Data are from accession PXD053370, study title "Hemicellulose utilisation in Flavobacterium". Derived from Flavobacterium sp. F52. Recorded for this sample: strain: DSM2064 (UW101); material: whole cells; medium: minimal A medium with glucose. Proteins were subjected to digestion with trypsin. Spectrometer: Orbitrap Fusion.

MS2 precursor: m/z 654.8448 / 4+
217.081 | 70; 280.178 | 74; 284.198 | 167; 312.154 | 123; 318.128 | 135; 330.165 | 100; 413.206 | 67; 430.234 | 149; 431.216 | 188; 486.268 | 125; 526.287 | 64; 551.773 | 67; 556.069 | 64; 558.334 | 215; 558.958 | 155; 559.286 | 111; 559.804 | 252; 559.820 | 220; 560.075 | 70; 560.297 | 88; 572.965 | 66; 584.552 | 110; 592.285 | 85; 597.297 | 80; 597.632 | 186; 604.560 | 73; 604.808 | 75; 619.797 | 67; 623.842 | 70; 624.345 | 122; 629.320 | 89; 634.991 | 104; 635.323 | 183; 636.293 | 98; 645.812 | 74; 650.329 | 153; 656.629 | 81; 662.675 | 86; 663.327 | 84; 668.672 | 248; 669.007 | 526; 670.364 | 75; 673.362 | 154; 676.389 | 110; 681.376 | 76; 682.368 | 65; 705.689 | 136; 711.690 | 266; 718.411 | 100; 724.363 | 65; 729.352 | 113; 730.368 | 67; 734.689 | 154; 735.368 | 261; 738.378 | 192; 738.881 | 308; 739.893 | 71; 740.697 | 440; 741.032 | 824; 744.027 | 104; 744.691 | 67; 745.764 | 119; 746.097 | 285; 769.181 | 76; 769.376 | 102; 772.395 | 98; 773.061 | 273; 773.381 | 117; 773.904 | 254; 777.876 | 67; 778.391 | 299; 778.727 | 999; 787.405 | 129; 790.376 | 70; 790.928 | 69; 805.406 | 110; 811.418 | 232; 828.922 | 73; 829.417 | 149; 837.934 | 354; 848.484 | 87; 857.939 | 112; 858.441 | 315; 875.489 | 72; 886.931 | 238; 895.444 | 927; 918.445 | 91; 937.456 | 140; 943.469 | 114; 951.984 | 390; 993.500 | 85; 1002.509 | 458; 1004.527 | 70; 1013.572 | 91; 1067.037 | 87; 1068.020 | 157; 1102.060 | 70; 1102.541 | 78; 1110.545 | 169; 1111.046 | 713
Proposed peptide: AIVLSETLDQANDKFLANDKSPAR
P(correct): 0.99
PTMs: none
Matched intensity: 54%
Bonds covered: 18 of 23
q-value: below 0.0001
Order not shown by the fragments: A1-I2, N12-D13, S21-R24
Annotation: [(217.081, "SE internal"), (284.198, "b3"), (312.154, "LSE-H2O internal"), (318.128, "SET internal"), (330.165, "LSE internal"), (430.234, "y4"), (431.216, "LSET internal"), (486.268, "y9^2"), (558.334, "y5"), (558.958, "y15^3"), (559.804, "y10^2"), (597.297, "y16^3"), (623.842, "y11^2"), (634.991, "y17^3"), (635.323, "y17^3 isotope"), (668.672, "y18^3"), (669.007, "y18^3 isotope"), (673.362, "y6"), (711.690, "y19^3"), (738.378, "y13^2"), (738.881, "y13^2 isotope"), (740.697, "y20^3"), (741.032, "y20^3 isotope"), (773.904, "y14^2"), (778.391, "y21^3"), (787.405, "y7"), (811.418, "y22^3"), (828.922, "y15-H2O^2"), (829.417, "y15-NH3^2"), (837.934, "y15^2"), (858.441, "y8"), (886.931, "y16-NH3^2"), (895.444, "y16^2"), (943.469, "y17-NH3^2"), (951.984, "y17^2"), (993.500, "y18-H2O^2"), (1002.509, "y18^2"), (1067.037, "y19^2"), (1110.545, "y20^2")]